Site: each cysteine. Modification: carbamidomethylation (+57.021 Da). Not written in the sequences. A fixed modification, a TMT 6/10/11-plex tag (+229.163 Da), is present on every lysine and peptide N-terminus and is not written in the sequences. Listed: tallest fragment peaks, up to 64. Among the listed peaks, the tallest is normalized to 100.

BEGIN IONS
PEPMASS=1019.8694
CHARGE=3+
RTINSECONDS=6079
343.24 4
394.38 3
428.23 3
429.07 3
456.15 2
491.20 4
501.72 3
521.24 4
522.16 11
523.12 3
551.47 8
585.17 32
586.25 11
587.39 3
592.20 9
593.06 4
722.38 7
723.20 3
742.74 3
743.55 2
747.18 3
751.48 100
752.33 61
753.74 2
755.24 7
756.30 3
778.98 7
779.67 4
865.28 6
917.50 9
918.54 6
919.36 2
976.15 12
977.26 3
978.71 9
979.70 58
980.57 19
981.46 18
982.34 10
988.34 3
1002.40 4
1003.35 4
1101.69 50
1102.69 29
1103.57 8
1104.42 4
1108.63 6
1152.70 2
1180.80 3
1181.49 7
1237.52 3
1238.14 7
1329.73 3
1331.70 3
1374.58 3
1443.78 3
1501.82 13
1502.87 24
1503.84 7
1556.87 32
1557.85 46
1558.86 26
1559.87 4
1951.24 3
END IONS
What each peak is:
y5 585.17
y9 980.57
y10 1108.63
y14 1501.82
y14++ 751.48
y17++ 865.28
y19++ 978.71
b2 521.24
b3 592.20
b8 1101.69
b10 1329.73
b12 1443.78
b13 1556.87
b13++ 778.98
y3-NH3 343.24
y5 isotope 586.25
b3 isotope 593.06
b8 isotope 1102.69
Leading candidate: YQAPGQQVPMGGLPPQAQPQGLPQGQR
Conf.: fairly confident
Not ruled out: nothing close
PTMs: only the fixed ones | Theoretical neutral mass: 3056.5817 Da | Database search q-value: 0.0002 | Protein match: Nuclear transport factor 2 (PAPYR_1340, A0ABQ8UTJ8) | Residues: 378-404 | Taxon: Paratrimastix pyriformis | Residues whose order the peaks leave open: Y1-Q2, P4-V8, P9-M10, P14-A17, P19-L22, P23-R27

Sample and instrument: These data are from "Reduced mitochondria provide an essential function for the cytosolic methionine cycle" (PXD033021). This one is from Paratrimastix pyriformis. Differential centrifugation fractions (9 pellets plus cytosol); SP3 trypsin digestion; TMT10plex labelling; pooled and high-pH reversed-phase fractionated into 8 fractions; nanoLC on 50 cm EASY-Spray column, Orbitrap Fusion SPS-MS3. Conditions of this sample: material: cells; tmt channels: differential centrifugation subcellular fractions (LOPIT). Proteolysis was carried out with trypsin. Acquisition: CID on Orbitrap Fusion. Fragment m/z values are accurate only to about 0.5.